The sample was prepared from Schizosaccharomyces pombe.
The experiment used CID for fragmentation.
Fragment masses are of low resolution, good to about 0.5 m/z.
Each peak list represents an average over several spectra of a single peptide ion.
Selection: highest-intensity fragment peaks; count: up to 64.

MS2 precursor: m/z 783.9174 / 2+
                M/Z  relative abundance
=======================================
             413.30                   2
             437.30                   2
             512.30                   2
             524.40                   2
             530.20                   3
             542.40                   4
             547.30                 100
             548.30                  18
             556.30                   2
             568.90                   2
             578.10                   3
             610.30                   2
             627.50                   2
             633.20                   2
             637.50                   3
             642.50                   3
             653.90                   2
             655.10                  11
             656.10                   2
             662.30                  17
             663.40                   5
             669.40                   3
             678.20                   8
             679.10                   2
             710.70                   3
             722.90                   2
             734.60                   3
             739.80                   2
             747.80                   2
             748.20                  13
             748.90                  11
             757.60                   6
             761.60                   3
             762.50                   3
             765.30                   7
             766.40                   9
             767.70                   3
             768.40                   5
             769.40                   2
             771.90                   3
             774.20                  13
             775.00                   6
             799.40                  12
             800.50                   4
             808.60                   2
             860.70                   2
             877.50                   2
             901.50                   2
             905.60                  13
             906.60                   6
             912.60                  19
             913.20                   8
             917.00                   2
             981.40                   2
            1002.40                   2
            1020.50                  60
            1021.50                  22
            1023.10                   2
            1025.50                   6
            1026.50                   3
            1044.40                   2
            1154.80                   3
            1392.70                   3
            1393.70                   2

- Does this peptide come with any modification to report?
  No modifications to list.

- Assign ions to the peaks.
  - 547.30: y4
- 662.30: y5
- 799.40: y6
- 912.60: y7
- 1025.50: y8
- 642.50: y10++
- 413.30: b4
- 542.40: b5
- 768.40: b7
- 905.60: b8
- 1020.50: b9
- 1392.70: b12
- 530.20: y4-NH3
- 877.50: a8
- 548.30: y4 13C
- 663.40: y5 13C
- 769.40: b7 13C
- 800.50: y6 13C
- 906.60: b8 13C
- 1021.50: b9 13C
- 1026.50: y8 13C
- 1393.70: b12 13C

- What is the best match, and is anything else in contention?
  * VLAEEIIHDPQFR (almost certain, 99%)

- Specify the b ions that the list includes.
  b4, b5, b7, b8, b9 and b12.

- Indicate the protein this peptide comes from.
  Transcription elongation factor spt6 (spt6, Q09915), residues 514 to 526.